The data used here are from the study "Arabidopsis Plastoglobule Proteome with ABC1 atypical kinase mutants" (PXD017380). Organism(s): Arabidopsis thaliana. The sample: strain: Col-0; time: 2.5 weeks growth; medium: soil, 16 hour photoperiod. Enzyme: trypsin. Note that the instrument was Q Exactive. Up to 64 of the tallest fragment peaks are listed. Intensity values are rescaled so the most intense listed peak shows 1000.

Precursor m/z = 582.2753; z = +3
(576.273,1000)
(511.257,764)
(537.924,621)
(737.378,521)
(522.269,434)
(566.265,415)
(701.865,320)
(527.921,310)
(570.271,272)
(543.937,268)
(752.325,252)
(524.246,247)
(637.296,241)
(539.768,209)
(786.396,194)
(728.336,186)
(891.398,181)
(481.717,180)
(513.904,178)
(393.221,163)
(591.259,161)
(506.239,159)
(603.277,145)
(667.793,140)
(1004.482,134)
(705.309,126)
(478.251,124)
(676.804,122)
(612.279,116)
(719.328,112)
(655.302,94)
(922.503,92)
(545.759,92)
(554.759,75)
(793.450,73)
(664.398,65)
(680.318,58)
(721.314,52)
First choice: DRFSW[Dioxidation]LRDDEFAR, 0.90
Modified residues: dioxidation on W5; Chemical formula: C76H109N23O25; Theoretical neutral mass: 1743.7965 Da; Precursor error: +4.3 ppm; Intensity explained: 56%; Bonds covered: 7 of 12; Order not fixed by the main ion series: R2-S4, L6-R7, F11-R13
Peak annotations: 393.221 -> y3, 506.239 -> b4, 511.257 -> y8++, 522.269 -> y4, 543.937 -> y12+++, 545.759 -> b8-H2O++, 554.759 -> b8++, 566.265 -> int(FSW[Dioxidation]L), 576.273 -> precursor-H2O+++, 603.277 -> b9-H2O++, 612.279 -> b9++, 637.296 -> y5, 655.302 -> y10-NH3++, 667.793 -> b10-H2O++, 676.804 -> b10++, 728.336 -> y11-H2O++, 752.325 -> y6, 891.398 -> y7-NH3, 1004.482 -> y8-NH3